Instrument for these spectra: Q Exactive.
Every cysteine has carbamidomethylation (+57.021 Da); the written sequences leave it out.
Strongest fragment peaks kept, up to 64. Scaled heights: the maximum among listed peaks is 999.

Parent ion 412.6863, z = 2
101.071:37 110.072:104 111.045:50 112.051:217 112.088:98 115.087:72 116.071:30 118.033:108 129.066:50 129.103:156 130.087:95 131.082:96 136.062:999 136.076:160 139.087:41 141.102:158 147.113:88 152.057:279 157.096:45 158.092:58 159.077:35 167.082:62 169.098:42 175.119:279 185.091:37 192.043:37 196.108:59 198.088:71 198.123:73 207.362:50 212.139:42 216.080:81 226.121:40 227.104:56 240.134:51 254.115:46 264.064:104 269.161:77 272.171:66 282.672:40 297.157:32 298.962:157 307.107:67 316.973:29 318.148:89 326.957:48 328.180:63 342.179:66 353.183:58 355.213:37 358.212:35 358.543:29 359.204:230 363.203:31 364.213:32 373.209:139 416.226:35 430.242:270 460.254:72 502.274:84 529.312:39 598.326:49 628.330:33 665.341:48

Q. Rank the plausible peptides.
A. AGS[Phospho]VAPSR (99%)

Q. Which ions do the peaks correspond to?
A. 101.071: a2, 112.088: Imm-R-NH3, 129.066: b2, 158.092: y1-NH3, 175.119: y1, 198.088: b3-H3PO4, 297.157: b4-H3PO4, 328.180: y7-H3PO4²⁺, 342.179: y3-NH3, 359.204: y3, 430.242: y4, 529.312: y5, 598.326: y6-H3PO4

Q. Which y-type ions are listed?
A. y1, y3, y4 and y5.

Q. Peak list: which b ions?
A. b2.

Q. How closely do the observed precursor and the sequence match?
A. Error in ppm: -1.1 (calculated m/z 412.6867).

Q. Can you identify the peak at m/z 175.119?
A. m/z 175.119 is assigned as y1, that is, the last residue (R), charge 1+.